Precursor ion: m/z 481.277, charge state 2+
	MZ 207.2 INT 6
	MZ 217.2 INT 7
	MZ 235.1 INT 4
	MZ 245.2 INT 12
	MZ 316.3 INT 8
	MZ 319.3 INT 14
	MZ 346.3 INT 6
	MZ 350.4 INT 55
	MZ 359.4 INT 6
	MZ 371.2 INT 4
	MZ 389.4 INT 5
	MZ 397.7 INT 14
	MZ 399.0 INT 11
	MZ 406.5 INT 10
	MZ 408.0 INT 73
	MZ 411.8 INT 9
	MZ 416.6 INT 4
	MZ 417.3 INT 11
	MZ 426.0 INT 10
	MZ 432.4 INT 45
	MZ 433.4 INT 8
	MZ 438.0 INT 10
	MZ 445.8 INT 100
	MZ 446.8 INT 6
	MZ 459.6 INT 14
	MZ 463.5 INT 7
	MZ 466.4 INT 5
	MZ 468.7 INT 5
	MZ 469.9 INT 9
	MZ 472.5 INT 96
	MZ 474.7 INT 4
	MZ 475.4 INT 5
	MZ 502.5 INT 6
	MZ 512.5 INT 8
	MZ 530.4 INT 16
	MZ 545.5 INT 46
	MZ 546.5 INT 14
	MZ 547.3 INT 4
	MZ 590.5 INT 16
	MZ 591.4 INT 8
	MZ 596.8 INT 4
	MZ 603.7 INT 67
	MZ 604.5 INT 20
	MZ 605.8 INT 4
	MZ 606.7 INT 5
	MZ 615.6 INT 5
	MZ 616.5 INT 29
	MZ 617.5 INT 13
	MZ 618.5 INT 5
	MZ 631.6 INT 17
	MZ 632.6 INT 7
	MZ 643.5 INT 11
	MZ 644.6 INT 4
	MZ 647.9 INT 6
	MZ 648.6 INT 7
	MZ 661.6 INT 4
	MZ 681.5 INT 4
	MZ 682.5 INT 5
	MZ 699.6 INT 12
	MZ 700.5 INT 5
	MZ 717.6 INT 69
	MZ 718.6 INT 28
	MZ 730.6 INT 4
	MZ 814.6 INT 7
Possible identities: {"FPTAIISGR": "99%"}
Modifications: none
Formula: C44H72N12O12
Monoisotopic mass: 960.5393 Da
Share of listed intensity explained: 51%
Observed mass: 960.539 Da
Residues the ladder does not order: G8-R9
Peak annotations: 319.3 = y(3) | 432.4 = y(4) | 545.5 = y(5) | 616.5 = y(6) | 717.6 = y(7) | 359.4 = y(7) 2+ | 814.6 = y(8) | 408.0 = y(8) 2+ | 245.2 = b(2) | 346.3 = b(3) | 417.3 = b(4) | 530.4 = b(5) | 643.5 = b(6) | 730.6 = b(7) | 399.0 = y(8)-H2O 2+ | 217.2 = a(2) | 472.5 = precursor-H2O 2+ | 433.4 = y(4) isotope | 546.5 = y(5) isotope | 617.5 = y(6) isotope | 644.6 = b(6) isotope | 718.6 = y(7) isotope

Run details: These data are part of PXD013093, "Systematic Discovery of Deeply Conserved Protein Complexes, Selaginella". Origin (species): Selaginella moellendorffii. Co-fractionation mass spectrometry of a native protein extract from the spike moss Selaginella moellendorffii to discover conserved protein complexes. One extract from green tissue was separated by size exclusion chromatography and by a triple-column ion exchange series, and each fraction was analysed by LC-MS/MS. The sample: run type: fraction series; material: green tissue; extract: native protein extract, size exclusion chromatography; fraction: SEC fraction 26. Proteins were subjected to digestion with trypsin. Mass spectrometer used: Orbitrap Fusion Lumos. Fragments were measured at unit resolution, so match them within 0.5 m/z.